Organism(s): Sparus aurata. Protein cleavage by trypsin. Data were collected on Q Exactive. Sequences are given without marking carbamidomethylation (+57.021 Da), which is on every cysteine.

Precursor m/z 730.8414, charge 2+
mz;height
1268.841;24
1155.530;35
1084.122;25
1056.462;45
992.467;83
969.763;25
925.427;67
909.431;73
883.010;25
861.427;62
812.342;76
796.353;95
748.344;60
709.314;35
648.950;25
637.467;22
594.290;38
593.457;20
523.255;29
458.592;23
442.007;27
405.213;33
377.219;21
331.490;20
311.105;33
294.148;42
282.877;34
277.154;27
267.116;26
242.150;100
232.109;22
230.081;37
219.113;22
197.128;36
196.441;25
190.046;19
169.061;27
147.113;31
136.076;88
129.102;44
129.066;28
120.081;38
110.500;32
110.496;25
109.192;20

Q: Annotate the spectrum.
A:
147.113,y_1
523.255,y_5
594.290,y_6
709.314,y_7
796.353,y_8
909.431,y_9
1056.462,y_10
129.066,b_2
242.150,b_3
405.213,b_4
129.102,y_1-H2O
992.467,y_10-CH4SO
1155.530,y_11-CH4SO
377.219,a_4
136.076,immonium Y

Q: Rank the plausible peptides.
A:
- GALYM(+15.99)ISDASGTMK (prob. 99%)

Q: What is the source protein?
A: Scinderin like b (scinlb, A0A671XT38), residues 295 to 308.

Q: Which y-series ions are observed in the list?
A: y1, y5, y6, y7, y8, y9 and y10.

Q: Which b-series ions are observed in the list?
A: b2, b3 and b4.

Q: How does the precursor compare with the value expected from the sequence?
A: The expected m/z is 730.8416, making the error -0.3 ppm.